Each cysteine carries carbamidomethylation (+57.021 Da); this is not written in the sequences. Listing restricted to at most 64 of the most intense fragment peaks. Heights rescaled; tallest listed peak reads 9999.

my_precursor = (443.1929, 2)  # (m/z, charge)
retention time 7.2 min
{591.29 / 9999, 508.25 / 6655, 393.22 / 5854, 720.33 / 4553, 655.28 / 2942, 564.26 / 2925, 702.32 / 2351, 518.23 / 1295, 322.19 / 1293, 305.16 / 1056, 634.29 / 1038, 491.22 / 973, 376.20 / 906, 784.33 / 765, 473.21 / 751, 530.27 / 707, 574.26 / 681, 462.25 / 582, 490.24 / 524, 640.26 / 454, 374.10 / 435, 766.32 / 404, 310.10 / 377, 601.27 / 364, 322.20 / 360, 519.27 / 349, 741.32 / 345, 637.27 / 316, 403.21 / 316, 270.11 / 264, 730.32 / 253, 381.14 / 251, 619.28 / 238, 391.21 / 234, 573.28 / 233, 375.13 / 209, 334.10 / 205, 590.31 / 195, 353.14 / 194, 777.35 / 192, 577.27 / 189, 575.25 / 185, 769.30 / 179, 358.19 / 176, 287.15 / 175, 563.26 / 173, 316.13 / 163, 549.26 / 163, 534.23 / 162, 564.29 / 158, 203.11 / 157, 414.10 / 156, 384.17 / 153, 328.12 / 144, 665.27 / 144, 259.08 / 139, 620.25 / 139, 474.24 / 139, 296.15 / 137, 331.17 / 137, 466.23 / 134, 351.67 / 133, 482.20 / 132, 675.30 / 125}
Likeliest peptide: TEM[Oxidation]DAFR [secure]
Mods: oxidation on M3
Precursor mass error: +1.6 ppm
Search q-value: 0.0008
Precursor neutral mass: 884.371 Da
Residues the ladder does not order: F6-R7
Peak labels: 203.11 a2; 305.16 y2-NH3; 322.19 y2; 334.10 int M[Oxidation]DA; 376.20 y3-NH3; 393.22 y3; 490.24 y4-H2O; 491.22 y4-NH3; 508.25 y4; 591.29 y5-CH4SO; 655.28 y5; 720.33 y6-CH4SO; 766.32 y6-H2O; 784.33 y6

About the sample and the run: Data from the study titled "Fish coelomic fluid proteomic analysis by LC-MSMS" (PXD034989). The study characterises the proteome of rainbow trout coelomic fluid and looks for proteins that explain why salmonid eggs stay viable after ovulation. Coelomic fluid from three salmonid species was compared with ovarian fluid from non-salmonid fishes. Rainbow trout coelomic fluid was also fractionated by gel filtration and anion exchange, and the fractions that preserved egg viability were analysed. The proteins were cleaved with trypsin. Acquisition was done on timsTOF Pro.